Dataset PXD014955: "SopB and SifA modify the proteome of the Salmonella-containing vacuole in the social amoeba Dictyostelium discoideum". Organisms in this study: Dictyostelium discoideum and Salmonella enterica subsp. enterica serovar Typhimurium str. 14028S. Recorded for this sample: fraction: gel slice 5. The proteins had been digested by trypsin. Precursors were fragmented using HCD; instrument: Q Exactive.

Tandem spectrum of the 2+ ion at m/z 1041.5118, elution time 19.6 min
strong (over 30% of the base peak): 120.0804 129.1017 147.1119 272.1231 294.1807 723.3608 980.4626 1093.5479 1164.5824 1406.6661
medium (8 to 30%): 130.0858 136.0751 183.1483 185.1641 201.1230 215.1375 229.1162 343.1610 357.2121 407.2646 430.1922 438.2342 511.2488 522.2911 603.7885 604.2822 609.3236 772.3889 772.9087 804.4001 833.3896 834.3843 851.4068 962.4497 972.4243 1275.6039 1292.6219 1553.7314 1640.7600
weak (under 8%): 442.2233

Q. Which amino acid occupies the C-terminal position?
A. Lysine, written K.

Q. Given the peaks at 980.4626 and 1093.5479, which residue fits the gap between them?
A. The interval measures 113.0853 and matches leucine or isoleucine (L/I), residue mass 113.0841.

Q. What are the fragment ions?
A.
147.1119 y1 +K
294.1807 y2 +F
407.2646 y3 +I
522.2911 y4 +D
609.3236 y5 +S
723.3608 y6 +N
851.4068 y7 +Q
980.4626 y8 +E
1093.5479 y9 +L
1164.5824 y10 +A
1292.6219 y11 +Q
1406.6661 y12 +N
1553.7314 y13 +F
1640.7600 y14 +S
272.1231 b3 +VGD
442.2233 b5 +LG
130.0858 y1-NH3
834.3843 y7-NH3
962.4497 y8-H2O
1275.6039 y11-NH3
511.2488 b6-H2O
972.4243 b10-NH3
129.1017 a2
201.1230 internal DL-CO
229.1162 internal DL
343.1610 internal GDLG
430.1922 internal NSDI
120.0804 imm F

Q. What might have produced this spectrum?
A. VGDLGSFNQALEQNSDIFK (prob. 0.99)

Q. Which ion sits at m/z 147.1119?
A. The signal at m/z 147.1119 corresponds to y1, namely the last residue (K), charge 1+.